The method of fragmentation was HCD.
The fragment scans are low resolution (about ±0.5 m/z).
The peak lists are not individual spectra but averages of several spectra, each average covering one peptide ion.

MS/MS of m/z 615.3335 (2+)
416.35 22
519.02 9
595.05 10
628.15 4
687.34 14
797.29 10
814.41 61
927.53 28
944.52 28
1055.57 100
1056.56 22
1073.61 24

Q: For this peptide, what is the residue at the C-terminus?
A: It is arginine (R).

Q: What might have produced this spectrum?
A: {"REQEAAELKR": 0.99}

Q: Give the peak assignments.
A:
* 416.35 = y3
* 687.34 = y6
* 797.29 = b7-NH3
* 814.41 = b7
* 927.53 = b8
* 944.52 = y8
* 1055.57 = b9
* 1073.61 = y9

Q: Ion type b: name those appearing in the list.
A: b7, b8 and b9.

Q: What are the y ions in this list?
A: y3, y6, y8 and y9.

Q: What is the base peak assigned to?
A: m/z 1055.57, ion b9, the first 9 residues (REQEAAELK), charge 1+.

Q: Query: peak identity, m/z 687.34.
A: The peak at m/z 687.34 belongs to y6, i.e. the last 6 residues (AAELKR), charge 1+.